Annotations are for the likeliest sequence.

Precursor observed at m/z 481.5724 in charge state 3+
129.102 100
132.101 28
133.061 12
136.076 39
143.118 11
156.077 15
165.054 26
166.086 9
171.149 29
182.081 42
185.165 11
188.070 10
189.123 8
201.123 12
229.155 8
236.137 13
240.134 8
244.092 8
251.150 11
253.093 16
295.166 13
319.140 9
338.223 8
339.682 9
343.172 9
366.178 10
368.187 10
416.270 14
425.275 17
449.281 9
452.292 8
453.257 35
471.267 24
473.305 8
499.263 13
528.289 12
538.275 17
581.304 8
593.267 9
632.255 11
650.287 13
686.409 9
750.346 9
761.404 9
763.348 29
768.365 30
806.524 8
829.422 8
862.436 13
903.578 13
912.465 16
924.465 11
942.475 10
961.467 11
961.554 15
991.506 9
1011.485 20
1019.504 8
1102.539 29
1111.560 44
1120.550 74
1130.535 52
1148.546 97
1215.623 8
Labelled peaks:
136.076 immonium Y
182.081 y1
295.166 y2
343.172 b3
366.178 int. DHI
471.267 a5
499.263 b5
538.275 b6-H2O
593.267 int. PDKDH
768.365 b8
1011.485 b10
1120.550 a11
1130.535 b11-H2O
1148.546 b11
Interpretation: EGRGVGPDKDHIY
Probability correct: 0.99
Alternative assignments: nothing close
Mods: none
Calculated mass: 1441.6950 Da
Error: +0.3 ppm
Matched intensity: 37%
Backbone bonds with an ion: 6 of 12
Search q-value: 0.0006
Protein: Succinate dehydrogenase [ubiquinone] flavoprotein subunit, mitochondrial (sdha-1, Q09508)
Residues: 334-346
Measured neutral mass: 1441.695 Da

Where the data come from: The material is from Caenorhabditis elegans. Experimental condition: strain: syp-4::ha(ie29); gfp::cosa-1(meIs8); genotype: HA-tagged SYP-4, GFP-tagged COSA-1; material: meiotic nuclei from germline; time: young adult (48 hours after L1); medium: peptone-enriched nematode growth medium with E. coli OP50; treatment: bait: anti-HA antibody (SYP-4::HA); extract: anti-HA immunoprecipitation, in-gel digestion. Cleavage enzyme: chymotrypsin.